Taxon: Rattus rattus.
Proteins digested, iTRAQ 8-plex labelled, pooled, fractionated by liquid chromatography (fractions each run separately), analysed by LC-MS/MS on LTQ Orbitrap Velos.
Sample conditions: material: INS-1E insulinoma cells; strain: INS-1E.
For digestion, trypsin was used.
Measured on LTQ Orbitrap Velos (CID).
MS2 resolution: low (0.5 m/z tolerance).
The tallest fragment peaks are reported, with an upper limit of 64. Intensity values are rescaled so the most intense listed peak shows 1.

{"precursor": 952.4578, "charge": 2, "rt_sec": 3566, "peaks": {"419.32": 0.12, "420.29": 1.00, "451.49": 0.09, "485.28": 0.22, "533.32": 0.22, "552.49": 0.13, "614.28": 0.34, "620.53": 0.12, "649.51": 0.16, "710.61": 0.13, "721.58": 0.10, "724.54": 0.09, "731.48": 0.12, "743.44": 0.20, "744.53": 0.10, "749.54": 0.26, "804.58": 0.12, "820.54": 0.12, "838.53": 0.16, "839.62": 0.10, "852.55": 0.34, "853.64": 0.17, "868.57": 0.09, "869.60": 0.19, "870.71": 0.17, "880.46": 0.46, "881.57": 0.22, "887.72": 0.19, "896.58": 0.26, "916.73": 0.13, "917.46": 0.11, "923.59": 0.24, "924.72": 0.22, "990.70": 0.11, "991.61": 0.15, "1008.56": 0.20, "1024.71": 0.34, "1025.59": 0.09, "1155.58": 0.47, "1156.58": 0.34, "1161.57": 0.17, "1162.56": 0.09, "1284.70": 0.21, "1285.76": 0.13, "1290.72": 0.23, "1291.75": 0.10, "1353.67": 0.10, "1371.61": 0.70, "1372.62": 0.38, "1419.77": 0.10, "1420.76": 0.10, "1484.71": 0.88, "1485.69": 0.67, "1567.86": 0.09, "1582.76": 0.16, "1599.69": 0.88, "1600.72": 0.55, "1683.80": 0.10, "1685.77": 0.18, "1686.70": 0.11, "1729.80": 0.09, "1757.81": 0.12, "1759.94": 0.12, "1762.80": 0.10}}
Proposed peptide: (+304.21)-DISEFQHEEFYR 0.99
PTMs: an iTRAQ 8-plex tag on the N-terminus
Elemental formula: C79[13C]7H122N21[15N]O27
Bond coverage: 10 of 11
Order not fixed by the main ion series: F10-Y11
Ion assignments: {"420.29": "b1", "485.28": "y3", "533.32": "b2", "614.28": "y4", "620.53": "b3", "710.61": "b9^2+", "731.48": "b4-18", "743.44": "y5", "744.53": "y5 iso1", "749.54": "b4", "868.57": "a5", "880.46": "y6", "881.57": "y6 iso1", "896.58": "b5", "1008.56": "y7", "1024.71": "b6", "1025.59": "b6 iso1", "1155.58": "y8", "1156.58": "y8 iso1", "1161.57": "b7", "1162.56": "b7 iso1", "1284.70": "y9", "1285.76": "y9 iso1", "1290.72": "b8", "1291.75": "b8 iso1", "1353.67": "y10-18", "1371.61": "y10", "1372.62": "y10 iso1", "1419.77": "b9", "1420.76": "b9 iso1", "1484.71": "y11", "1485.69": "y11 iso1", "1729.80": "b11"}